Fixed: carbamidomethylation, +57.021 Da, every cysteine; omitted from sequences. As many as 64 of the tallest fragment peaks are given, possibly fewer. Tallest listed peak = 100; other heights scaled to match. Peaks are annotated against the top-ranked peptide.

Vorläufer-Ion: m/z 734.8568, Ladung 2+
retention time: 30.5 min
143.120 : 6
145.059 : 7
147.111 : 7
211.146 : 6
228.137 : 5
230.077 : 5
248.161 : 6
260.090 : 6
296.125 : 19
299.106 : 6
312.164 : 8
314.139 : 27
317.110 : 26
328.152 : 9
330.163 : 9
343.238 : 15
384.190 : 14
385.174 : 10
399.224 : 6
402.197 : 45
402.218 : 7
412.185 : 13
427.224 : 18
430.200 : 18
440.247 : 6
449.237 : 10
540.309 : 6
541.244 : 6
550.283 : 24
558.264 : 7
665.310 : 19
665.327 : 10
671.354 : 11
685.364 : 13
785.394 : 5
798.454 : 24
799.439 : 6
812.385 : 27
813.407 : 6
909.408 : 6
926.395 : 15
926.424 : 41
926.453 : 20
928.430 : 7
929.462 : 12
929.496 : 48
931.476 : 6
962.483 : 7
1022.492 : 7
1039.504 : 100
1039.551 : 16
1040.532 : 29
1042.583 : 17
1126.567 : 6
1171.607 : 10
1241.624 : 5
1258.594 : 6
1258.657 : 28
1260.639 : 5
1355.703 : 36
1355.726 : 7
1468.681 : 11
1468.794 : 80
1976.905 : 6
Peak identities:
b_2 145.059
y_1 147.111
int(GDG) 230.077
y_2 248.161
b_3 260.090
b_4 317.110
int(DGIL) 399.224
a_5 402.197
b_5-18 412.185
b_5 430.200
y_4 449.237
y_5 550.283
y_6 665.310
y_7 812.385
y_8-17 909.408
y_8 926.424
y_9-17 1022.492
y_9 1039.504
Rank 1: SGDGILNFDTNSTK (confidence 90%)
Modified residues: none | Chemical formula: C61H97N17O25 | Calculated monoisotopic mass: 1467.6842 Da | Error: +10.1 ppm | Intensity explained: 37% | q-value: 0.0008 | Observed mass: 1467.699 Da | Residues whose order the peaks leave open: S1-G2, N11-S12

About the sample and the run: The specimen is from Schistosoma haematobium. Experimental condition: strain: Egyptian strain. Digestion enzyme: trypsin. The instrument used was TripleTOF 5600.